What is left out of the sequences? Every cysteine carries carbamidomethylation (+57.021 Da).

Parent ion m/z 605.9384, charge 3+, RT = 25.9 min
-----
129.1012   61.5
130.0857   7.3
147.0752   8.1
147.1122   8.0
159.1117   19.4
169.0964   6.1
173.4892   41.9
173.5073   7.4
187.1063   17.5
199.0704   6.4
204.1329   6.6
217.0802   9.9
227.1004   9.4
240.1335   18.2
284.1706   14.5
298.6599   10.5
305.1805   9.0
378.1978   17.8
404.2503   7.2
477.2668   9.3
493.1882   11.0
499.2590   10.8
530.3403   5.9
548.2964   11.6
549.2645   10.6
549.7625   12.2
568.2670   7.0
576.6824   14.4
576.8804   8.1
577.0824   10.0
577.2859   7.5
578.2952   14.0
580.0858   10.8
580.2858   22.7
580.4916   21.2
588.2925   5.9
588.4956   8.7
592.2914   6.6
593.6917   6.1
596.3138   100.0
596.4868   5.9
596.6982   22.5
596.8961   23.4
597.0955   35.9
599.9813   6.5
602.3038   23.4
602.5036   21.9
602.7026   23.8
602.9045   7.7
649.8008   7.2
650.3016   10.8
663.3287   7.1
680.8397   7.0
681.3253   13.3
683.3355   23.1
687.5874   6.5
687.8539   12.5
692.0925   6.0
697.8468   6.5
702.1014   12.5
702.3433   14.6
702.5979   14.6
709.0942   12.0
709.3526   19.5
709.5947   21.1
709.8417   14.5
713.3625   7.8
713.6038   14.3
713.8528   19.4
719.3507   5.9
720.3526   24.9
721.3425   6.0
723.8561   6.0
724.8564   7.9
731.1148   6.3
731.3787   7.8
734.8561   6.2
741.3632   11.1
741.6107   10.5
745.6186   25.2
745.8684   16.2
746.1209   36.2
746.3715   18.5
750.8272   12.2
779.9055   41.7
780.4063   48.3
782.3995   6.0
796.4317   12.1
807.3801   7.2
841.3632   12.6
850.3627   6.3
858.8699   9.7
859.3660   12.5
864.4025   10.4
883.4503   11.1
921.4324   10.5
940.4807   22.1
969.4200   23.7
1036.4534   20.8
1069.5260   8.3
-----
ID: VSESDN[Deamidated]NEGSSLPSQHK
Posterior probability: 0.75
Next best: VSESDNN[Deamidated]EGSSLPSQHK (0.20)
Protein: FYN-binding protein 1 (Fyb1, O35601)
Peak identities, assuming the first:
mz,ion
129.1012,y1-H2O
130.0857,y1-NH3
147.1122,y1
159.1117,a2
169.0964,b2-H2O
187.1063,b2
284.1706,y2
298.6599,y5^2
499.2590,y4
578.2952,y5-H2O
592.2914,y11^2
596.3138,y5
649.8008,y12^2
650.3016,y12^2 M+1
750.8272,y14^2
796.4317,y7
850.3627,y16-NH3^2
858.8699,y16^2
859.3660,y16^2 M+1
883.4503,y8
940.4807,y9
1069.5260,y10

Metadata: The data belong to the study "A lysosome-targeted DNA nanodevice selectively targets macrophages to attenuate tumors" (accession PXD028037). Sampled organism(s): Mus musculus. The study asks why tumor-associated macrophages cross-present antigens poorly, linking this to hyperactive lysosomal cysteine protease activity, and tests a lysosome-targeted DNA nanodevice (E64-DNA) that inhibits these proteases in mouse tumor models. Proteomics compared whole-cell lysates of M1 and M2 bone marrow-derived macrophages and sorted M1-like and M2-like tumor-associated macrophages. Proteins were proteolysed with trypsin. Which instrument and fragmentation? Orbitrap Fusion Lumos and HCD.